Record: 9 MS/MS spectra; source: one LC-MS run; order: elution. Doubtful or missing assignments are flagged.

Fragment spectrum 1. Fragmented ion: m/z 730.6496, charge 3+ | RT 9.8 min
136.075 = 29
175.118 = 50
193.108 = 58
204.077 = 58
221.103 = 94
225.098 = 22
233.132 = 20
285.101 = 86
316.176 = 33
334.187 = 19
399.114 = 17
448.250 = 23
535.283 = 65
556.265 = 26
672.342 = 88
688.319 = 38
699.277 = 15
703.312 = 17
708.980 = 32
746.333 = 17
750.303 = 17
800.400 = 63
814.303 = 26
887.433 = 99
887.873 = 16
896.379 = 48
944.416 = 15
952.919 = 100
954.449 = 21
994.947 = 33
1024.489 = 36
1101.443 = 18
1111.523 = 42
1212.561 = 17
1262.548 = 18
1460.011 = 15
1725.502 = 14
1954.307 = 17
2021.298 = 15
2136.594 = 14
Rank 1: HM[Oxidation]LGEDDYTSHSQHSTATR isolated at M+1 - high
Modifications: oxidation on M2 | Molecular formula: C88H133N29O35S | Explained intensity: 75% | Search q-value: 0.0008 | Species: Mus musculus | Residues whose order the peaks leave open: H1-M2, G4-D6, T16-T18
Peak labels: 136.075 Y immonium | 175.118 y1+ | 221.103 b2-CH4SO+ | 225.098 SH internal | 285.101 b2+ | 334.187 b3-CH4SO+ | 448.250 y4+ | 535.283 y5+ | 556.265 y10++ | 672.342 y6+ | 688.319 y12++ | 699.277 b6+ | 708.980 precursor-CH4SO+++ | 750.303 b7-CH4SO+ | 800.400 y7+ | 814.303 b7+ | 887.433 y8+ | 887.873 y16-NH3++ | 896.379 y16++ | 944.416 y17-NH3++ | 952.919 y17++ | 1024.489 y9+ | 1101.443 b10-CH4SO+ | 1111.523 y10+ | 1212.561 y11+

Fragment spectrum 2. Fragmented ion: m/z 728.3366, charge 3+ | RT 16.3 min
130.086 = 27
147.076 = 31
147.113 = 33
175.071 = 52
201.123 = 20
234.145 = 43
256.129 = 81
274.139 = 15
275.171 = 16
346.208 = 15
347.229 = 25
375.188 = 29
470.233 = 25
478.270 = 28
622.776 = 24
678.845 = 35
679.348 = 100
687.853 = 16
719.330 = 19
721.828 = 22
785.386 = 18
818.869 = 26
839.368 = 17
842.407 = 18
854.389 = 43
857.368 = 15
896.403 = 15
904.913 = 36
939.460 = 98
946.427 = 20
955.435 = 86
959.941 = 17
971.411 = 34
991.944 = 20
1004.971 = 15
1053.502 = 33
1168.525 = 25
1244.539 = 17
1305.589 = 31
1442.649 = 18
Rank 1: SSVTTAGHHHN[Deamidated]NPGSGYMLSK - fairly high or SSVTTAGHHHNN[Deamidated]PGSGYMLSK - very low
Modifications: deamidation on N11 | Molecular formula: C91H139N29O32S | Explained intensity: 76% | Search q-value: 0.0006 | Species: Mus musculus | Residues whose order the peaks leave open: G7-H8, S15-Y17
Peak labels for the first candidate: 130.086 y1-NH3+ | 147.076 a2+ | 147.113 y1+ | 175.071 b2+ | 201.123 VT internal | 234.145 y2+ | 256.129 b3-H2O+ | 274.139 b3+ | 347.229 y3+ | 375.188 b4+ | 470.233 y9++ | 478.270 y4+ | 622.776 b12++ | 721.828 y13++ | 785.386 y7+ | 818.869 y15++ | 842.407 y8+ | 854.389 y16++ | 896.403 y17-NH3++ | 904.913 y17++ | 939.460 y9+ | 946.427 y18-H2O++ | 955.435 y18++ | 1004.971 y19++ | 1053.502 y10+ | 1168.525 y11+ | 1244.539 b12+ | 1305.589 y12+ | 1442.649 y13+

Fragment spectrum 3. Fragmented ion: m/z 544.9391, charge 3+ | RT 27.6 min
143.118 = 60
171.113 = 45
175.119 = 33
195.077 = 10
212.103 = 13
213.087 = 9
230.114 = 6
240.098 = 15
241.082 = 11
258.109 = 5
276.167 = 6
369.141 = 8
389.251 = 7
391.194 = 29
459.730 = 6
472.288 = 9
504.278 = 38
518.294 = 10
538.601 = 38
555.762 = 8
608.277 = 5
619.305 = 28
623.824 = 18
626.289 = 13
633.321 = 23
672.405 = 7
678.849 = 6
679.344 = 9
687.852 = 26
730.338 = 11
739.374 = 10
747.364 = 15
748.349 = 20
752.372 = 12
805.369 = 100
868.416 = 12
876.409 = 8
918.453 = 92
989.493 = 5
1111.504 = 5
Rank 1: QEQTRLEQDLSER isolated at M+1 - high
Modifications: none | Molecular formula: C65H110N22O27 | Explained intensity: 47% | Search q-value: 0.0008 | Species: Mus musculus | Residues whose order the peaks leave open: T4-R5, S11-E12
Peak labels: 175.119 y1+ | 230.114 a2+ | 240.098 b2-H2O+ | 241.082 b2-NH3+ | 258.109 b2+ | 369.141 b3-NH3+ | 391.194 y3+ | 504.278 y4+ | 538.601 precursor-H2O+++ | 555.762 b9-H2O++ | 619.305 y5+ | 623.824 y10++ | 626.289 b5-NH3+ | 678.849 y11-H2O++ | 679.344 y11-NH3++ | 687.852 y11++ | 730.338 y6-NH3+ | 739.374 b6-NH3+ | 747.364 y6+ | 752.372 y12++ | 868.416 b7-NH3+ | 876.409 y7+ | 989.493 y8+ | 1111.504 b9-NH3+

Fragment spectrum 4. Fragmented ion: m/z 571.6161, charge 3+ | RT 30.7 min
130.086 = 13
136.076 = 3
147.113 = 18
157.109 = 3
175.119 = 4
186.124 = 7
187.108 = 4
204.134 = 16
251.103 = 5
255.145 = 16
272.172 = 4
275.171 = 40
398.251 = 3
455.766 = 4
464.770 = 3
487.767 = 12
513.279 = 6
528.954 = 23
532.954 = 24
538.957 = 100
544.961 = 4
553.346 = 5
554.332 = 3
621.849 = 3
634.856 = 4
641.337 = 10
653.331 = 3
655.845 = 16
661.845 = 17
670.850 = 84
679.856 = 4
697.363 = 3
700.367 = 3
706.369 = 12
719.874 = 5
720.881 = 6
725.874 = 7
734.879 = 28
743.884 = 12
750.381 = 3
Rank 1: RGALSSS[Phospho]LRDLSDAGK - very low or RGALS[Phospho]SSLRDLSDAGK - very low or RGALSS[Phospho]SLRDLSDAGK - very low
Species: Mus musculus
Peak labels for the first candidate: 130.086 y1-NH3+ | 147.113 y1+ | 186.124 y2-H2O+ | 187.108 y2-NH3+ | 204.134 y2+ | 275.171 y3+ | 398.251 b4+ | 455.766 b9-H3PO4++ | 487.767 y9++ | 513.279 b10-H3PO4++ | 538.957 precursor-H3PO4+++ | 641.337 b7-H3PO4+ | 670.850 b13-H3PO4++ | 706.369 b14-H3PO4++ | 734.879 b15-H3PO4++

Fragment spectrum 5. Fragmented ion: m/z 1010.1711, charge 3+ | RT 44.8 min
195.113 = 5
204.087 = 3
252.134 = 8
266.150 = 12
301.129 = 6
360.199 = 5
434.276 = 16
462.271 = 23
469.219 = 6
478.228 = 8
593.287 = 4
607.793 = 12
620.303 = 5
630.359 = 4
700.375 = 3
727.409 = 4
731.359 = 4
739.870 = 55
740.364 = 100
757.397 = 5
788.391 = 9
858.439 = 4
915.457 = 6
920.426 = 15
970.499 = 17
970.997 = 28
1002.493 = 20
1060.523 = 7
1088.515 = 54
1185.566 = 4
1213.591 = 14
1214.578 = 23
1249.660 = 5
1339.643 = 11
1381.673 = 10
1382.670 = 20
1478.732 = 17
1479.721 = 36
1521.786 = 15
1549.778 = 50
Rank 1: HYPAPEGPAPAPPGPLPPAPN[Deamidated]SGTGPSGVAGGR - high
Modifications: deamidation on N21 | Molecular formula: C135H202N38O42 | Explained intensity: 79% | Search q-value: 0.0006 | Species: Mus musculus | Residues whose order the peaks leave open: H1-Y2, P3-A4, P5-A9, P10-A11, P13-G14, P15-L16, P18-A19, P20-N21, S27-V29, A30-R33
Peak labels: 195.113 PP internal | 252.134 PPG internal | 266.150 PAP internal | 301.129 b2+ | 360.199 y4+ | 462.271 PPGPL internal | 469.219 b4+ | 478.228 PPAPN[Deamidated] internal | 593.287 b12++ | 607.793 y14++ | 700.375 y8+ | 731.359 y17-H2O++ | 740.364 y17++ | 757.397 y9+ | 788.391 y18-NH3++ | 858.439 y10+ | 915.457 y11+ | 920.426 b9+ | 970.997 y22++ | 1002.493 y12+ | 1060.523 a11+ | 1088.515 b11+ | 1185.566 b12+ | 1213.591 b26++ | 1214.578 y14+ | 1339.643 b14+ | 1382.670 y16+ | 1479.721 y17+ | 1521.786 a16+ | 1549.778 b16+

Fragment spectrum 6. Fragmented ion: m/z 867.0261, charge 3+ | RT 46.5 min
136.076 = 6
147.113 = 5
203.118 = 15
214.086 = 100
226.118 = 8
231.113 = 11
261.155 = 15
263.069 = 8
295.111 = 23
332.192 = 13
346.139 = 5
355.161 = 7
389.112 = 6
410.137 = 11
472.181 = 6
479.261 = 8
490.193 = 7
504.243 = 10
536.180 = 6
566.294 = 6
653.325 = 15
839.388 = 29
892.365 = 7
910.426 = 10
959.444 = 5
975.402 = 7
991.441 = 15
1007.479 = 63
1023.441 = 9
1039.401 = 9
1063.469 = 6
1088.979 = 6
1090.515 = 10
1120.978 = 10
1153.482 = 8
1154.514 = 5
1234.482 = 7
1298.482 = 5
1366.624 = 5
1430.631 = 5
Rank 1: FM[Oxidation]DGSPYAHMFEM[Dioxidation]PAGESSFANK - low or FM[Oxidation]DGSPYAHM[Dioxidation]FEMPAGESSFANK - low
Species: Mus musculus
Peak labels for the first candidate: 136.076 Y immonium | 147.113 y1+ | 226.118 PAG internal | 231.113 b2-CH4SO+ | 261.155 y2+ | 263.069 M[Oxidation]D internal | 295.111 b2+ | 332.192 y3+ | 346.139 b3-CH4SO+ | 355.161 PAGE internal | 410.137 b3+ | 479.261 y4+ | 490.193 b5-CH4SO+ | 504.243 y10++ | 536.180 b5-H2O+ | 566.294 y5+ | 653.325 y6+ | 839.388 y8+ | 910.426 y9+ | 1007.479 y10+ | 1023.441 y18++ | 1153.482 y11-NH3+

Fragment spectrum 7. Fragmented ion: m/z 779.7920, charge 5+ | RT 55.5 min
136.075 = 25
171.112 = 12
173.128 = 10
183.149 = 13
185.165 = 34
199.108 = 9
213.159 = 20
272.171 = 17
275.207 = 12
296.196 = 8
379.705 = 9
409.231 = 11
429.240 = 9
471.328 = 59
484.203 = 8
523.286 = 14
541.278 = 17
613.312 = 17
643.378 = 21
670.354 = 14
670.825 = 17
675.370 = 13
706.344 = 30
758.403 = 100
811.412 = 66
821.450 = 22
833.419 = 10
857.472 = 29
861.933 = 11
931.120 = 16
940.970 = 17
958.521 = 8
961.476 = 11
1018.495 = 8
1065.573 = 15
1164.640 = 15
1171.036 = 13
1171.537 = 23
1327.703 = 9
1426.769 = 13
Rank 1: IVTIHQEPFVYVKPTMSDGTC[Carbamidomethyl]KEEFTVN[Deamidated]GDPVKK - fairly high
Modifications: carbamidomethylation on C21 and deamidation on N28 | Molecular formula: C174H272N42O55S2 | Explained intensity: 59% | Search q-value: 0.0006 | Species: Mus musculus | Residues whose order the peaks leave open: I1-V2, T3-E7, P8-F9, P14-F25, G29-D30, P31-V32
Peak labels: 136.075 Y immonium | 171.112 PT-CO internal | 185.165 a2+ | 199.108 PT internal | 213.159 b2+ | 275.207 y2+ | 296.196 b3-H2O+ | 379.705 y7++ | 429.240 y8++ | 471.328 y4+ | 643.378 y6+ | 758.403 y7+ | 821.450 b7+ | 857.472 y8+ | 958.521 y9+ | 1065.573 b9+ | 1164.640 b10+ | 1171.036 y21++ | 1171.537 y21++ 13C | 1327.703 b11+ | 1426.769 b12+

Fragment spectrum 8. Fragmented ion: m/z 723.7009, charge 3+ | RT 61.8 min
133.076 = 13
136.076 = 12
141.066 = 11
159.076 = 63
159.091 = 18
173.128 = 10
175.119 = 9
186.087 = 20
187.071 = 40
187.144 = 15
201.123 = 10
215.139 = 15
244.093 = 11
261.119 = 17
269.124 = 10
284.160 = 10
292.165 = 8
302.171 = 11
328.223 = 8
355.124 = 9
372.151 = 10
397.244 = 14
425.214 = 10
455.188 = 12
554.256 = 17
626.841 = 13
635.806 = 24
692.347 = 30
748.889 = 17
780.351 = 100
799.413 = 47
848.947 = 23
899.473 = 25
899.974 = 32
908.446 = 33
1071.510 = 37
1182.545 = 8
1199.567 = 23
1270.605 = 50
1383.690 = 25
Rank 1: N[Deamidated]AGQTVTIIAQYKPEEYSR - fairly high
Modifications: deamidation on N1 | Molecular formula: C95H149N25O33 | Explained intensity: 82% | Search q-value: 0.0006 | Species: Mus musculus | Residues whose order the peaks leave open: N1-A2, P14-E15, Y17-S18
Peak labels: 136.076 Y immonium | 159.076 a2+ | 173.128 TV-CO internal | 175.119 y1+ | 186.087 GQ internal | 187.071 b2+ | 187.144 TI-CO internal | 201.123 TV internal | 215.139 TI internal | 244.093 b3+ | 284.160 TVT-H2O internal | 292.165 YK internal | 302.171 TVT internal | 328.223 TII internal | 355.124 b4-NH3+ | 372.151 b4+ | 425.214 y3+ | 455.188 b5-H2O+ | 554.256 y4+ | 635.806 y10++ | 692.347 y11++ | 748.889 y12++ | 780.351 y6+ | 799.413 y13++ | 848.947 y14++ | 908.446 y7+ | 1071.510 y8+ | 1182.545 y9-NH3+ | 1199.567 y9+ | 1270.605 y10+ | 1383.690 y11+

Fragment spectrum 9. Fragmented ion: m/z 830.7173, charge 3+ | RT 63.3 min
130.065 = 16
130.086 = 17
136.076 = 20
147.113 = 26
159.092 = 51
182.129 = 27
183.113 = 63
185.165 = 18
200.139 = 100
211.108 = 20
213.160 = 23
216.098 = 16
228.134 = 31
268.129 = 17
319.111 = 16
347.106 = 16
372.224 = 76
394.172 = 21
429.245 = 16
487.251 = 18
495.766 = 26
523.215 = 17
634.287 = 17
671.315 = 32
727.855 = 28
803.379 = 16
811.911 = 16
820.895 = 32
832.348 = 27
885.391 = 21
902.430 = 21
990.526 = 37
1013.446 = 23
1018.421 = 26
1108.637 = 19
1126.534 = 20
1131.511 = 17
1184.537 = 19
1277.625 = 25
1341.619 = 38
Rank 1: QVGGSEEYWLSQIQNHM[Oxidation]N[Deamidated]GPAK - high
Modifications: oxidation on M17 and deamidation on N18 | Molecular formula: C107H160N30O37S | Explained intensity: 66% | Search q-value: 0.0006 | Species: Mus musculus | Residues whose order the peaks leave open: Q1-V2, G3-E7, S11-Q12, N15-H16, G19-A21
Peak labels: 130.086 y1-NH3+ | 136.076 Y immonium | 147.113 y1+ | 159.092 W immonium | 200.139 a2+ | 211.108 b2-NH3+ | 216.098 SQ internal | 228.134 b2+ | 268.129 b3-NH3+ | 372.224 y4+ | 487.251 y5+ | 634.287 y6+ | 671.315 y12++ | 727.855 y13++ | 820.895 y14++ | 832.348 b8-H2O+ | 885.391 y8+ | 902.430 y15++ | 1013.446 y9+ | 1018.421 b9-H2O+ | 1126.534 y10+ | 1131.511 b10-H2O+ | 1277.625 y12-CH4SO+ | 1341.619 y12+

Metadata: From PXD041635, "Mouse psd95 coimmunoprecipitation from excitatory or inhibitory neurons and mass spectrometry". Sample organism: Mus musculus. Conditions of this sample: genotype: PSD95-GFP knock-in, Cre in vGAT inhibitory neurons; neuron type: inhibitory; extract: GFP nanobody pull-down of PSD95 complexes. Peptides were generated by digestion with trypsin. Measured on LTQ (HCD).